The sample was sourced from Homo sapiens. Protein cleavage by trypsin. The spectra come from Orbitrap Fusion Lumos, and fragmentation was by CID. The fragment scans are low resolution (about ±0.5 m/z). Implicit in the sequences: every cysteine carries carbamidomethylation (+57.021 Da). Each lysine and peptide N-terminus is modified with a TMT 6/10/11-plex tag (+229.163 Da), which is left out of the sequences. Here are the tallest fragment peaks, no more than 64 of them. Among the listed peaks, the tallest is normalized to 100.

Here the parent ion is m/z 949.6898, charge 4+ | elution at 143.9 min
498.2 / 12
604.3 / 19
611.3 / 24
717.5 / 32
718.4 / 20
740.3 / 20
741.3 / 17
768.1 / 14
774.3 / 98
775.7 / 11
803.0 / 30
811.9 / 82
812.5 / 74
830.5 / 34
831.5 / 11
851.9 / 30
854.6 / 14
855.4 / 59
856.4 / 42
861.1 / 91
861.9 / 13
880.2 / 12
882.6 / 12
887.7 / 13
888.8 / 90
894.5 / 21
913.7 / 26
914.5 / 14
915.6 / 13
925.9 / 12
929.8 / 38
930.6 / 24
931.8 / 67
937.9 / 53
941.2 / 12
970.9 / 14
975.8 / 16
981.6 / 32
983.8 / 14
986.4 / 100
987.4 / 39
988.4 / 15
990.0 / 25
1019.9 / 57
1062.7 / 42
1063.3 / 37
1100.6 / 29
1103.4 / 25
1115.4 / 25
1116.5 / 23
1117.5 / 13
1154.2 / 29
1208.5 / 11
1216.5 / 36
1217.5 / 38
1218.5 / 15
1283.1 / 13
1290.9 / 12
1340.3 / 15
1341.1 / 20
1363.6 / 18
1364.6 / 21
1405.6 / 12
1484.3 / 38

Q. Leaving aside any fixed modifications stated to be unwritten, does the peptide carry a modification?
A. No reportable modification.

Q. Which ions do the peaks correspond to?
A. y3 at 498.2 | y4 at 611.3 | y5 at 740.3 | y6 at 855.4 | y7 at 986.4 | y8 at 1115.4 | y9 at 1216.5 | y10 at 1363.6 | y14^2+ at 913.7 | y21^2+ at 1340.3 | b3 at 604.3 | b4 at 717.5 | b5 at 830.5 | b14^2+ at 929.8 | b18^3+ at 774.3 | b19^2+ at 1217.5 | b19^3+ at 811.9 | b20^2+ at 1290.9 | b21^2+ at 1341.1 | b22^2+ at 1405.6 | b25^3+ at 1062.7 | b5-H2O at 812.5 | b8-NH3 at 1100.6 | b20^3+ or b13^2+ at 861.1 | b17^2+ or y17^2+ at 1103.4 | b5 13C at 831.5 | y7 13C at 987.4

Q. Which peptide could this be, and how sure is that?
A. VQFILGTEDDDEEHIPHDLFTEMDELCYR
Match confidence: secure, 99%

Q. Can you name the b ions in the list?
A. b3, b4, b5, b14, b18, b19, b20, b21, b22 and b25.

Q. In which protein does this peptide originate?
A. Sodium bicarbonate cotransporter 3 (SLC4A7, Q9Y6M7), residues 94 to 122.